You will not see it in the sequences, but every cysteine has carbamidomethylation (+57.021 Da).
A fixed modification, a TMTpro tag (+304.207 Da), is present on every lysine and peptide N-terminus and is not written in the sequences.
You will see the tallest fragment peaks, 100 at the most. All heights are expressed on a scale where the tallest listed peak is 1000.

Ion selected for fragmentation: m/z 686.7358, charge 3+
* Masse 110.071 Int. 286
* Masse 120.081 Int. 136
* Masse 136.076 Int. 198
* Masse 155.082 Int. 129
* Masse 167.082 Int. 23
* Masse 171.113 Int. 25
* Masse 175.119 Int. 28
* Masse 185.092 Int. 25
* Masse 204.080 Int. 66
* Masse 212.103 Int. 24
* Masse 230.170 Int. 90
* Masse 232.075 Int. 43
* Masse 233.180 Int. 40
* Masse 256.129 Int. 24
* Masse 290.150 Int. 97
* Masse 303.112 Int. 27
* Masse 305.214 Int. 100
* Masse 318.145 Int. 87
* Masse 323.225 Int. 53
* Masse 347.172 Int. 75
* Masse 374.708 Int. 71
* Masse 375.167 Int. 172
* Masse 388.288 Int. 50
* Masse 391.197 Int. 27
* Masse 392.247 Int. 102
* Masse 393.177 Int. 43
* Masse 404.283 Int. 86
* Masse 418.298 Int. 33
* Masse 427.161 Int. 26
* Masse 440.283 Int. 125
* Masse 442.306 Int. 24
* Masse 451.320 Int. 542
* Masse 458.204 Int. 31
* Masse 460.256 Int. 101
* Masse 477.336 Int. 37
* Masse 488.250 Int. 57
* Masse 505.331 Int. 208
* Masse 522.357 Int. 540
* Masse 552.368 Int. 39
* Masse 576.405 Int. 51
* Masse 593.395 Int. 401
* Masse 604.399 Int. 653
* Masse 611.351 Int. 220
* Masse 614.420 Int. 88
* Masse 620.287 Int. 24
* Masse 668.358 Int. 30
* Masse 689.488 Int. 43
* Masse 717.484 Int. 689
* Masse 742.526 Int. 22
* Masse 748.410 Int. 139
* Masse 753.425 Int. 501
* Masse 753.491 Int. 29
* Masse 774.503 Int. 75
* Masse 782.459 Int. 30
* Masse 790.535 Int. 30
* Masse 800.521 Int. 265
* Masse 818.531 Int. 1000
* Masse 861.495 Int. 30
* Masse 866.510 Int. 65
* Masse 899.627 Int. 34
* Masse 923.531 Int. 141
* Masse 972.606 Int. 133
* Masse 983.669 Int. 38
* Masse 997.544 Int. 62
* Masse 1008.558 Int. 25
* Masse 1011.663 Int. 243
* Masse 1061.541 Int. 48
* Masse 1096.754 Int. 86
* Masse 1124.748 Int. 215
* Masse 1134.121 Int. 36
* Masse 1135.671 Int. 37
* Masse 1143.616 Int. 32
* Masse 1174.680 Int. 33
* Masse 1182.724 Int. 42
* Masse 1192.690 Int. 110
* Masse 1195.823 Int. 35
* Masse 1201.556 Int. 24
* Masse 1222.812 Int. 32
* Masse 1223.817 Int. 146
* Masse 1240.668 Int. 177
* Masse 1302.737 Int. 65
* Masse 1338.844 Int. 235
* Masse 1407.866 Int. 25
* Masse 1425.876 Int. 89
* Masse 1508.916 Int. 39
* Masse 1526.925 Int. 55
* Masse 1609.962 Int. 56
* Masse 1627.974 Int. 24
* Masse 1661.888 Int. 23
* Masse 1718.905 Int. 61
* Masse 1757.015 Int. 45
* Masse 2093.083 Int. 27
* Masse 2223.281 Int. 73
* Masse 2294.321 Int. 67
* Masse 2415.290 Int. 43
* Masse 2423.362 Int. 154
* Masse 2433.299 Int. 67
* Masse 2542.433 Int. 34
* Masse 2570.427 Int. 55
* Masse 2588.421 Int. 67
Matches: {"SIVITPGYGLCAAK": "99%"}
Modifications: only the fixed ones
Share of listed intensity explained: 60%
From protein: proton-translocating NAD(P)(+) transhydrogenase (Nnt, A0A8I6A0P0)
Location: 981-994
Order not fixed by the main ion series: none
Peak assignments: b5 at 818.531; b4 at 717.484; b3 at 604.399; y1 at 451.320; y2 at 522.357; y4 at 753.425; y3 at 593.395; b5-H2O at 800.521; b2 at 505.331; immonium Y at 136.076; y9 at 1240.668; internal PGYG at 375.167; y6 at 923.531; b7 at 972.606; internal PG at 155.082; b9 at 1192.690; b1 at 392.247; tag ion at 305.214; internal PGY at 318.145; internal CA-CO at 204.080; y5 at 866.510; internal PGYGL at 488.250; a3 at 576.405; internal CA at 232.075; a4 at 689.488; a2 at 477.336; b8 at 1135.671; b9-H2O at 1174.680; y8 at 1143.616; a5 at 790.535; internal GYGL at 391.197; internal CAA at 303.112; internal GL at 171.113; internal TPG at 256.129

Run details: The specimen is from Rattus norvegicus. Sample conditions: material: hippocampus; time: young adult (8 weeks old at start); tmt mix: ethanol gavage and water gavage rats; fraction: 18. For digestion, trypsin was used. Tandem mass spectra were obtained on Q Exactive HF.